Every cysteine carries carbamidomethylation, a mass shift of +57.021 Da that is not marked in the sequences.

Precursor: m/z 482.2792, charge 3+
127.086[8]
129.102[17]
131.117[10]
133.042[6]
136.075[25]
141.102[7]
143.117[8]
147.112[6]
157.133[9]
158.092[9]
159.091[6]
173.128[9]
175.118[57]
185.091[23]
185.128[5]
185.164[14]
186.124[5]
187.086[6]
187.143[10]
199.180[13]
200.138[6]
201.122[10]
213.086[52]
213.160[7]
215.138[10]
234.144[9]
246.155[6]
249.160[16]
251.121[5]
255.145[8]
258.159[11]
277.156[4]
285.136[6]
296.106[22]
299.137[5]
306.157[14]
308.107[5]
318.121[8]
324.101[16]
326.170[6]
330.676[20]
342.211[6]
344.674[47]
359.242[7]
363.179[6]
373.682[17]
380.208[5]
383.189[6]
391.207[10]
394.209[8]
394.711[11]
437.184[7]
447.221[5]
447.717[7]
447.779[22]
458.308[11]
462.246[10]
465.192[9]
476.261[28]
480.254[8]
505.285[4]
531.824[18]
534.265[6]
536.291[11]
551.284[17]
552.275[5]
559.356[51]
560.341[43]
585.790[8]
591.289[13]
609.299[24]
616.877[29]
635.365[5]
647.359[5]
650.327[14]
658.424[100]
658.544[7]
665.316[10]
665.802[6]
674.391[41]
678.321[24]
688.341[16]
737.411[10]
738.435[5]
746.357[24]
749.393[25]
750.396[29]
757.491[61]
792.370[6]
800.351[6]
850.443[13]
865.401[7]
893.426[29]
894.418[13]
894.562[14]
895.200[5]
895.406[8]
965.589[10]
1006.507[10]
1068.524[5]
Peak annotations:
175.118	y1 +R
246.155	y2 +A
359.242	y3 +I
458.308	y4 +V
559.356	y5 +T
658.424	y6 +V
757.491	y7 +V
894.562	y8 +H
447.779	y8 2+
965.589	y9 +A
531.824	y10 2+ +P
560.341	y11 2+ +G
616.877	y12 2+ +L
674.391	y13 2+ +D
213.086	b2 +PD
326.170	b3 +L
383.189	b4 +G
551.284	b6 +PA
688.341	b7 +H
344.674	b7 2+
394.209	b8 2+ +V
158.092	y1-NH3
342.211	y3-NH3
185.091	a2
157.133	IA-CO internal
173.128	VT-CO internal
185.128	IA internal
185.164	VI-CO internal
201.122	VT internal
213.160	VI internal
306.157	PAH internal
363.179	GPAH internal
Candidate: PDLGPAHVVTVIAR
Est. probability: 0.99
Chemical formula: C65H109N19O18; Calculated mass: 1443.8198 Da; Intensity explained: 50%; Bonds covered: 13 of 13; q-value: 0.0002; Taxon: Homo sapiens; Specificity: one end was not made by the enzyme; Order not fixed by the main ion series: none

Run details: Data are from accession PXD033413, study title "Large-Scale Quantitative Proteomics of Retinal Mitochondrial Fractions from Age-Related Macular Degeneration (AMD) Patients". Origin (species): Homo sapiens. Experimental condition: material: retinal pigment epithelium, organelle-enriched fraction; clinical group: early AMD (Minnesota Grading System stage 2). Proteolysis: trypsin. MS/MS acquired on Orbitrap Fusion Lumos.